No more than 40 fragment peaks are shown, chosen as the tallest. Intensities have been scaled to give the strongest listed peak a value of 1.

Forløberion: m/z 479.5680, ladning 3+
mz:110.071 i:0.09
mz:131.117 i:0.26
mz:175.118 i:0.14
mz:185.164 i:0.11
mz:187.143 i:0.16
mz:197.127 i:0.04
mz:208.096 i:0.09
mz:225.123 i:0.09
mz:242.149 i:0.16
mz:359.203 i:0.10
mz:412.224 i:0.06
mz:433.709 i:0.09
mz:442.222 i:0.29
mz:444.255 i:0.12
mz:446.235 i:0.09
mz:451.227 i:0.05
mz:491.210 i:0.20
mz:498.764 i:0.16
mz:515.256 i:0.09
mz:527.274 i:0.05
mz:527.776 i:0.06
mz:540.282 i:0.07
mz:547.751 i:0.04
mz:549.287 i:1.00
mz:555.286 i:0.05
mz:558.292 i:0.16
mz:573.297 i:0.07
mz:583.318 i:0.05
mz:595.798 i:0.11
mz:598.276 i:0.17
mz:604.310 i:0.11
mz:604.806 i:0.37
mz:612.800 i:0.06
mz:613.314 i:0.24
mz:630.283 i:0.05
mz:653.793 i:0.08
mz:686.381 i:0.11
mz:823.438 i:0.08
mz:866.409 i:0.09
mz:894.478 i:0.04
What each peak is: 175.118 y(1); 225.123 b(2)-NH3; 242.149 b(2); 359.203 y(3); 442.222 y(8)-H3PO4++; 446.235 y(4); 491.210 y(8)++; 498.764 y(9)-H3PO4++; 515.256 y(5)-H3PO4; 547.751 y(9)++; 549.287 y(10)-H3PO4++; 598.276 y(10)++; 613.314 y(11)-H3PO4++; 630.283 y(6)-H3PO4; 653.793 y(11)-NH3++
Top hit: LQTLPRDS(ph)SPSR
Confidence: 0.65
Other candidates: LQTLPRDSS(ph)PSR 0.30

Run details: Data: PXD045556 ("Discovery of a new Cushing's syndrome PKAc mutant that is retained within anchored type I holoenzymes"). The study covers Escherichia coli and Homo sapiens. This study characterises a Cushing's syndrome driver mutation in the PKA catalytic subunit (PKAc W196G). These runs measure autophosphorylation of wild-type and W196G PKAc proteins purified from E. coli, comparing tryptic digests of the two forms by quantitative mass spectrometry. Purified recombinant PKAc was reduced, alkylated and digested with trypsin (or elastase), then cleaned up on SCX stage tips. Nano-LC on an Easy-Spray C18 column, 60-min gradient, Orbitrap Fusion with HCD data-dependent MS/MS. The sample: material: purified recombinant PKA catalytic subunit; genotype: PKAc W196G; method: nano-LC C18, Orbitrap Fusion, HCD DDA.